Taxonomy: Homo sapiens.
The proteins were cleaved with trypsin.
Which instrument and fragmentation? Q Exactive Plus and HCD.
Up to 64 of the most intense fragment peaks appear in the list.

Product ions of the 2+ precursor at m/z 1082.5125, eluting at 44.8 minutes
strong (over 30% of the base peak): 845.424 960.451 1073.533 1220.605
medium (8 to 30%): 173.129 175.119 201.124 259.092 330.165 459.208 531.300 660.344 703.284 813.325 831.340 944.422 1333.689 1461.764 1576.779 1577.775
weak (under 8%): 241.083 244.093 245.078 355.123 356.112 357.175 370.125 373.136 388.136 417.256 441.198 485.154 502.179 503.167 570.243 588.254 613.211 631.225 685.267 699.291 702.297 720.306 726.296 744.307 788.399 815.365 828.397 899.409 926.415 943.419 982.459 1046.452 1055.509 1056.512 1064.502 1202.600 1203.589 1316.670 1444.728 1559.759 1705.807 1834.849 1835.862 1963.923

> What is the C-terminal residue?
That is arginine (R).

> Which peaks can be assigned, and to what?
175.119 → y1
417.256 → y2
531.300 → y3
660.344 → y4
788.399 → y5
845.424 → y6
960.451 → y7
1073.533 → y8
1220.605 → y9
1333.689 → y10
1461.764 → y11
1576.779 → y12
1705.807 → y13
1834.849 → y14
1963.923 → y15
982.459 → y15++
201.124 → b2
330.165 → b3
459.208 → b4
588.254 → b5
703.284 → b6
831.340 → b7
944.422 → b8
828.397 → y6-NH3
943.419 → y7-NH3
1055.509 → y8-H2O
1056.512 → y8-NH3
1202.600 → y9-H2O
1203.589 → y9-NH3
1316.670 → y10-NH3
1444.728 → y11-NH3
1559.759 → y12-NH3
441.198 → b4-H2O
570.243 → b5-H2O
685.267 → b6-H2O
813.325 → b7-H2O
926.415 → b8-H2O
173.129 → a2
241.083 → int EE-H2O
244.093 → int DQ
245.078 → int ED
259.092 → int EE
355.123 → int EDQ-H2O
357.175 → int DQI
370.125 → int EEE-H2O
373.136 → int EDQ
388.136 → int EEE
502.179 → int EEDQ
503.167 → int EEED
1577.775 → y12 M+1
1835.862 → y14 M+1

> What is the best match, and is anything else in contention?
TVEEEDQIFLDGQENK[GG]R, firm

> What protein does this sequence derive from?
Nuclear envelope pore membrane protein POM 121 (POM121, Q96HA1), residues 324 to 340; number of other genes with the same peptide: 2.

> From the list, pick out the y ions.
y1, y2, y3, y4, y5, y6, y7, y8, y9, y10, y11, y12, y13, y14 and y15.

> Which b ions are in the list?
b2, b3, b4, b5, b6, b7 and b8.

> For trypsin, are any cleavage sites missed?
None were missed.